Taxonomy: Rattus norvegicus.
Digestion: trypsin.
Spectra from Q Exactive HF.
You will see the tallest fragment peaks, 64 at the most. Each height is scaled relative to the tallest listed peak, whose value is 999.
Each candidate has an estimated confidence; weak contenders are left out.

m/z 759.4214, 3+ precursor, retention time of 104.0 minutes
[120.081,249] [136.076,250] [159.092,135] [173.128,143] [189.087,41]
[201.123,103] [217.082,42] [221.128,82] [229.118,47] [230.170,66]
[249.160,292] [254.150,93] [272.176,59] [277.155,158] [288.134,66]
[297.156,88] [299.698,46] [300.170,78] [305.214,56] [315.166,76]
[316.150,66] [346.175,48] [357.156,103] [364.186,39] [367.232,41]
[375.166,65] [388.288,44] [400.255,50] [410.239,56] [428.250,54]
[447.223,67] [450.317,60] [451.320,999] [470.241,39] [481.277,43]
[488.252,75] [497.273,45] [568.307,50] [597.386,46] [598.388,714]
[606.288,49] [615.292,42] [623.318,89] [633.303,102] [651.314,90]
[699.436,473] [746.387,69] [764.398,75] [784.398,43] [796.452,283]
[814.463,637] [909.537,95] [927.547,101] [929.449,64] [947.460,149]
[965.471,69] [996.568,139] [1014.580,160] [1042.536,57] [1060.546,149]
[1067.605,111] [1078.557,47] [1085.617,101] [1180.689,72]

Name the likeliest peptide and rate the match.
LYSTWIGGSILASLDTFK(tmtpro), almost certain

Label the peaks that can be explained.
y1 451.32 | y2 598.39 | y2(2+) 299.70 | y3 699.44 | y4 814.46 | y5 927.55 | y6 1014.58 | y7 1085.62 | b2 277.16 | b3 364.19 | b5 651.31 | b6 764.40 | b9 965.47 | b10 1078.56 | y4-H2O 796.45 | y5-H2O 909.54 | y6-H2O 996.57 | y7-H2O 1067.61 | y8-H2O 1180.69 | b3-H2O 346.18 | b4-H2O 447.22 | b5-H2O 633.30 | b6-H2O 746.39 | b9-H2O 947.46 | b10-H2O 1060.55 | a2 249.16 | a5 623.32 | internal SI-CO 173.13 | internal ST 189.09 | internal SI 201.12 | internal DT 217.08 | internal LD 229.12 | internal WI-CO 272.18 | internal TW 288.13 | internal WI 300.17 | internal IGGS 315.17 | internal SLD 316.15 | internal STW-H2O 357.16 | internal STW 375.17 | internal STWI 488.25 | F immonium 120.08 | Y immonium 136.08 | W immonium 159.09 | intact tag 305.21

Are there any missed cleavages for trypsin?
None.

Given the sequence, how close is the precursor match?
That is an error of 0.0 ppm, since the calculated m/z is 759.4214.

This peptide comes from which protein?
Alpha-centractin (Actr1a, P85515), residues 337 to 354; the same sequence is also encoded elsewhere (other genes: 1).

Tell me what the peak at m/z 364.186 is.
The peak at m/z 364.186 comes from b3, that is, the first 3 residues (LYS), charge 1+.